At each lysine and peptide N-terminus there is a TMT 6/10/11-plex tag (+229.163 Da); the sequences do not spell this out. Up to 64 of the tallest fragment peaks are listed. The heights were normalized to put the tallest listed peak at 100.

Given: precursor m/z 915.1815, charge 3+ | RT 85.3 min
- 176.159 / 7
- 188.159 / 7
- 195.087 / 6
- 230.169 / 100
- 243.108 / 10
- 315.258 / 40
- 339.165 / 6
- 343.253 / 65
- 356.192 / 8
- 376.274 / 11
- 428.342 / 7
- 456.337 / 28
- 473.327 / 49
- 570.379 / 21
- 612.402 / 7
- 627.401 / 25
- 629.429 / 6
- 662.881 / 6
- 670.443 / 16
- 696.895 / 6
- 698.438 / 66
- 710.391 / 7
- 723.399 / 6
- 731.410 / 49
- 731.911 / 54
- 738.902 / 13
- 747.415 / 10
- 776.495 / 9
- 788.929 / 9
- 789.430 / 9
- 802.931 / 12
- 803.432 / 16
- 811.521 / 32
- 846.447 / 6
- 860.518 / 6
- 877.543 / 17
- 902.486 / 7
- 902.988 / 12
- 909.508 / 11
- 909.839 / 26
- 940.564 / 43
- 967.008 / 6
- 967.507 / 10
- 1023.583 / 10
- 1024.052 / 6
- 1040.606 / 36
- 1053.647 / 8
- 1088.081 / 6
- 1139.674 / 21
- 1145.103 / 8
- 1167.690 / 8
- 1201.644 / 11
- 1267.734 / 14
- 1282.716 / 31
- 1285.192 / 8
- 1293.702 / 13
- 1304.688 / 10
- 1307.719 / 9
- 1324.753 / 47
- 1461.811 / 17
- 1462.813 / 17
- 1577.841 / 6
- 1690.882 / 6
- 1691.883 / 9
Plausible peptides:
1. IINGAIELNDHGQVYTFRPK (99%)
Modifications: only the fixed ones
Calculated monoisotopic mass: 2742.5223 Da
Error: +0.1 ppm
Explained intensity: 90%
Ion assignments: 376.274 is y1, 473.327 is y2, 629.429 is y3, 776.495 is y4, 877.543 is y5, 1040.606 is y6, 1139.674 is y7, 1267.734 is y8, 1324.753 is y9, 662.881 is y9(2+), 1461.811 is y10, 731.410 is y10(2+), 788.929 is y11(2+), 1690.882 is y12, 902.486 is y13(2+), 967.008 is y14(2+), 343.253 is b1, 456.337 is b2, 570.379 is b3, 627.401 is b4, 698.438 is b5, 811.521 is b6, 940.564 is b7, 1053.647 is b8, 1167.690 is b9, 1282.716 is b10, 710.391 is b11(2+), 738.902 is b12(2+), 802.931 is b13(2+), 612.402 is y3-NH3, 860.518 is y5-NH3, 1023.583 is y6-NH3, 1307.719 is y9-NH3, 315.258 is a1, 428.342 is a2, 670.443 is a5, 909.508 is precursor-NH3(3+), 195.087 is internal HG, 243.108 is internal NGA, 356.192 is internal INGA, 230.169 is tag ion, 731.911 is y10(2+) M+1, 789.430 is y11(2+) M+1, 803.432 is b13(2+) M+1, 902.988 is y13(2+) M+1, 909.839 is precursor-NH3(3+) M+1, 967.507 is y14(2+) M+1, 1462.813 is y10 M+1, 1691.883 is y12 M+1

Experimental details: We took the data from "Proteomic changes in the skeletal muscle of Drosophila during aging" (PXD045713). Biological source: Drosophila melanogaster. Experimental condition: run type: fraction series; strain: w1118; material: thorax (skeletal muscle), male; mixed conditions: age 1 week and 8 weeks; fraction: 4. Peptides were produced with trypsin as the protease. Note that the data were acquired on Orbitrap Fusion with HCD fragmentation.